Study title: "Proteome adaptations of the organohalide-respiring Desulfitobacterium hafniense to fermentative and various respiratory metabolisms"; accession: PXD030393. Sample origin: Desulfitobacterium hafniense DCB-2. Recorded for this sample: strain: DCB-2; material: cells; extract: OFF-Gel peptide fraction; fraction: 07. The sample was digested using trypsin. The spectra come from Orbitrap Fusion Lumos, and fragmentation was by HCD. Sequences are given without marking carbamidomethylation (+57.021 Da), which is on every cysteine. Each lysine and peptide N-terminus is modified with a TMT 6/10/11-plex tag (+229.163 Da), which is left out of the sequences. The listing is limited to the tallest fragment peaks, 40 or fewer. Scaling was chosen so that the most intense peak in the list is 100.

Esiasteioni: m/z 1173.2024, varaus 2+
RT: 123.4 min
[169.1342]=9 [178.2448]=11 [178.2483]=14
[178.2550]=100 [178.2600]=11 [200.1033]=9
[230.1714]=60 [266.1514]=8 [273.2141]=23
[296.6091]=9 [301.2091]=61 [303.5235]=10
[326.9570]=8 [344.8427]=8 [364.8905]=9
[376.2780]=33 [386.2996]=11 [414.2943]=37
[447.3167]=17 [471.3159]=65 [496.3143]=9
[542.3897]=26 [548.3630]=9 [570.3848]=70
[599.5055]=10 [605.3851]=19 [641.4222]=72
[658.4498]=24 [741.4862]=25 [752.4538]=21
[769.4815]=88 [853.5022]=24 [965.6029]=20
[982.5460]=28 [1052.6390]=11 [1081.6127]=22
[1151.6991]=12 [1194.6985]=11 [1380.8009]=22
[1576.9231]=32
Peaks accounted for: 376.2780 [y1] | 447.3167 [y2] | 548.3630 [y3] | 605.3851 [y4] | 752.4538 [y5] | 853.5022 [y6] | 982.5460 [y7] | 1081.6127 [y8] | 1194.6985 [y9] | 1380.8009 [y11] | 1576.9231 [y13] | 301.2091 [b1] | 414.2943 [b2] | 471.3159 [b3] | 570.3848 [b4] | 641.4222 [b5] | 769.4815 [b6] | 965.6029 [b8] | 1052.6390 [b9] | 1151.6991 [b10] | 273.2141 [a1] | 386.2996 [a2] | 542.3897 [a4] | 741.4862 [a6] | 200.1033 [int. AQ] | 496.3143 [int. PVSVL] | 230.1714 [cleaved tag]
Peptide candidates:
1) AIGVAQPVSVLVETFGTAK (high, 99%)
Calculated monoisotopic mass: 2344.3772 Da | Error: +5.6 ppm | Explained intensity: 78% | Cleavages seen: 17 of 18 | Taxon: Desulfitobacterium hafniense | Peptide ends: one end was not made by the enzyme | Stretches of unproven order: P7-V8